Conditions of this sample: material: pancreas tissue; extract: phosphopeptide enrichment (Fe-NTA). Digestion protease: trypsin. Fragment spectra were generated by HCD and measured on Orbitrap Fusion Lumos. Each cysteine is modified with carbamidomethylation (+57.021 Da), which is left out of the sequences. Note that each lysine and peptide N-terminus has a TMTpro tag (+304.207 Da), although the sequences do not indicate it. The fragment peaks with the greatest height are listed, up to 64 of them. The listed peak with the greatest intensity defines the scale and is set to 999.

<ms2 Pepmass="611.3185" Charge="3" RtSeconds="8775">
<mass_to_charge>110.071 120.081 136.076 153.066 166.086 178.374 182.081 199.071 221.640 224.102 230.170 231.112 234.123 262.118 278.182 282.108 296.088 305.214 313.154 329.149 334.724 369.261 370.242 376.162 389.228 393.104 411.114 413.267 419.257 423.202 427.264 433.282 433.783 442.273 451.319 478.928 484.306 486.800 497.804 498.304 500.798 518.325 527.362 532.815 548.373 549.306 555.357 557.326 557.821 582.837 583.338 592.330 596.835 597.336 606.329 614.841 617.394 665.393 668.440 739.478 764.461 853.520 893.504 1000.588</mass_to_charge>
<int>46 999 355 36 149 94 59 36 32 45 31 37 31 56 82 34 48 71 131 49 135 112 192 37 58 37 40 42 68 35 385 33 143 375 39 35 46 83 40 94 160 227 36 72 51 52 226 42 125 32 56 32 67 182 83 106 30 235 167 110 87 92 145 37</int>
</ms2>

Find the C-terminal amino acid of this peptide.
F, phenylalanine.

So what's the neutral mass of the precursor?
1830.934 Da [(m/z − 1.00728) × 3].

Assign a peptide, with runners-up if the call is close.
1. HILANFNNYQFF - 99%

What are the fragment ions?
110.071,Imm-H
120.081,Imm-F
136.076,Imm-Y
166.086,y1
221.640,b1^2+
234.123,int(NF-28)
262.118,int(NF)
278.182,b2^2+
305.214,intact tag
313.154,y2
334.724,b3^2+
370.242,b4^2+
376.162,int(NFN)
423.202,y3-18
427.264,b5^2+
442.273,b1
500.798,b6^2+
527.362,a2
549.306,b7-17^2+
555.357,b2
557.821,b7^2+
606.329,b8-17^2+
614.841,b8^2+
668.440,b3
739.478,b4
853.520,b5
1000.588,b6

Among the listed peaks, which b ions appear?
b1, b2, b3, b4, b5, b6, b7 and b8.

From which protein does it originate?
Translationally-controlled tumor protein (Tpt1, P63028), residues 124 to 135.

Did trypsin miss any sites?
No missed sites.